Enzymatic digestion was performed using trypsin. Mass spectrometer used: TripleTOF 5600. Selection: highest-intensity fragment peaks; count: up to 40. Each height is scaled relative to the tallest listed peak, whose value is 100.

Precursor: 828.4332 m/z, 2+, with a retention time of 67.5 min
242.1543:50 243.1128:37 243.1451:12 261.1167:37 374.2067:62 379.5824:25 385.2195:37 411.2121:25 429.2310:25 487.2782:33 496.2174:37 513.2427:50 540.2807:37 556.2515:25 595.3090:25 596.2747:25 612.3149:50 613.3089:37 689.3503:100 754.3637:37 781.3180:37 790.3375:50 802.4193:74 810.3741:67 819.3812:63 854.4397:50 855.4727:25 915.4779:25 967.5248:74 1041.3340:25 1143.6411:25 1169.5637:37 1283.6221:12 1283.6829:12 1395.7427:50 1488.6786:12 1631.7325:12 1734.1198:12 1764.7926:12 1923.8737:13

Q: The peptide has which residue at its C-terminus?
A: The residue is asparagine (N).

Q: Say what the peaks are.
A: 261.1167 = y2 +QN | 374.2067 = y3 +L | 487.2782 = y4 +I | 689.3503 = y6 +SD | 802.4193 = y7 +L | 1143.6411 = y10 +VEI | 513.2427 = b5 | 612.3149 = b6 +V | 854.4397 = b8 +EI | 967.5248 = b9 +L | 1169.5637 = b11 +SD | 1395.7427 = b13 +IL | 496.2174 = b5-NH3

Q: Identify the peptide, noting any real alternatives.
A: NVNNAVEILSDILQN (0.99)